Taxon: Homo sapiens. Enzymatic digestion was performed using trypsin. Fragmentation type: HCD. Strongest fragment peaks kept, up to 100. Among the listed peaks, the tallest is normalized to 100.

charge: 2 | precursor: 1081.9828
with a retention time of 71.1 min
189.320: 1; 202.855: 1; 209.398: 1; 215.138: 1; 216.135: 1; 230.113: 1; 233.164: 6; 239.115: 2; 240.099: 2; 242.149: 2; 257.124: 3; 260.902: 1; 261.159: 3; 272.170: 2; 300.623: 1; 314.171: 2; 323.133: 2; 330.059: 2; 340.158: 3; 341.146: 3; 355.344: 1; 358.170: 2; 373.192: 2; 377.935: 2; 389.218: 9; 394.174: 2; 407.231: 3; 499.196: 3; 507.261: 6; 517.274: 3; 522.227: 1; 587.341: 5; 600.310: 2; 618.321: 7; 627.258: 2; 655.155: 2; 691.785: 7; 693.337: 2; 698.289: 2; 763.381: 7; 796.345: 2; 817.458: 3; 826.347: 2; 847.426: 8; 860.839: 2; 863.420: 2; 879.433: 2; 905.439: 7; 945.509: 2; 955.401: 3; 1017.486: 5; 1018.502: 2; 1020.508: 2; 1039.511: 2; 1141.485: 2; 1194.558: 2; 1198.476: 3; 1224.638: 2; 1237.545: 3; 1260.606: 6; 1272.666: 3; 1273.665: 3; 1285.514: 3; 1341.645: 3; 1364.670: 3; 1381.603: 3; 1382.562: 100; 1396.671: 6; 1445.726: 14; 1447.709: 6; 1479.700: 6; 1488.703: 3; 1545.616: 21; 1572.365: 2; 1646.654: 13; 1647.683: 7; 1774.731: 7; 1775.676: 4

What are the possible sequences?
FIQQTYPSGGEEQAQ[Deamidated]YC[Carbamidomethyl]R
Match probability: 0.98

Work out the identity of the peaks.
internal-QT (230.11), a2 (233.16), internal-IQ (242.15), internal-QQ (257.12), b2 (261.16), internal-QQT (358.17), b3 (389.22), b4 (517.27), b5-H2O (600.31), b5 (618.32), y4 (627.26), y12++ (691.79), y5 (698.29), b6-H2O (763.38), y6 (826.35), y7 (955.40), y10 (1198.48), y11 (1285.51), y12 (1382.56), y13 (1545.62), y14 (1646.65), y15 (1774.73)

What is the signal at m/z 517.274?
m/z 517.274 corresponds to b4, i.e. the first 4 residues (FIQQ), charge 1+.